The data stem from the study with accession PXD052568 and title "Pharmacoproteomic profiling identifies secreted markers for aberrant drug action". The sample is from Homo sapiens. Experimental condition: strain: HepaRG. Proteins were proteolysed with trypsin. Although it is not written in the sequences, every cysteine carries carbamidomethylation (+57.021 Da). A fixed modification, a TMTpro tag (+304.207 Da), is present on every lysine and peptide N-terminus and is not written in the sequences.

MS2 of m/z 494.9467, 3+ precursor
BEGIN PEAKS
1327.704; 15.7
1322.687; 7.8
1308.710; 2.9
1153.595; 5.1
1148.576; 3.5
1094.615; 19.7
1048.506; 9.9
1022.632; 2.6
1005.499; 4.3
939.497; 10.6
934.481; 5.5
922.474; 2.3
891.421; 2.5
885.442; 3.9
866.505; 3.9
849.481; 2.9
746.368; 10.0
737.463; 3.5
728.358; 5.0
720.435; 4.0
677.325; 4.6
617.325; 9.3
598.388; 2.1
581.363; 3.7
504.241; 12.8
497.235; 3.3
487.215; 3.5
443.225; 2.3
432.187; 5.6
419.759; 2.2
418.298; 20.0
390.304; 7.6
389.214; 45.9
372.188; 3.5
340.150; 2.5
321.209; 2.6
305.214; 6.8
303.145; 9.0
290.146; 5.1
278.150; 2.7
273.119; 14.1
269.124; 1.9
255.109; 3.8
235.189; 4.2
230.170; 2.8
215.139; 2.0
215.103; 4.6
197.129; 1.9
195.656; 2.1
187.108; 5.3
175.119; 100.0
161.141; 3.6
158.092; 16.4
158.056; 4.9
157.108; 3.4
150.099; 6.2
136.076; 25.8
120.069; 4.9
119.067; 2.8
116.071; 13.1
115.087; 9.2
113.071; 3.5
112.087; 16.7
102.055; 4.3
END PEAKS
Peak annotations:
| m/z | ion |
|---|---|
| 102.055 | immonium E |
| 112.087 | immonium R-17 |
| 136.076 | immonium Y |
| 157.108 | y1-18 |
| 158.092 | y1-17 |
| 175.119 | y1 |
| 187.108 | DV-28 internal |
| 215.103 | DV internal |
| 273.119 | y2-17 |
| 290.146 | y2 |
| 305.214 | whole tag |
| 372.188 | y3-17 |
| 389.214 | y3 |
| 390.304 | a1 |
| 418.298 | b1 |
| 443.225 | y7-17^2+ |
| 487.215 | y4-17 |
| 504.241 | y4 |
| 581.363 | b2 |
| 617.325 | y5 |
| 720.435 | b3-17 |
| 728.358 | y6-18 |
| 737.463 | b3 |
| 746.368 | y6 |
| 849.481 | b4-17 |
| 866.505 | b4 |
| 885.442 | y7-17 |
| 1048.506 | y8-17 |
| 1094.615 | b6 |
| 1308.710 | b8 |
Match: IYREIDVDR (prob. 99%)
Mods: only the fixed ones; Chemical formula: C59[13C]7H108N16[15N]2O20; Calculated mass: 1481.8163 Da; Error: +1.3 ppm; Explained intensity: 70%; Bond coverage: 8 of 8; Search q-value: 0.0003; Taxon: Homo sapiens; Precursor neutral mass: 1481.818 Da; Order not fixed by the main ion series: none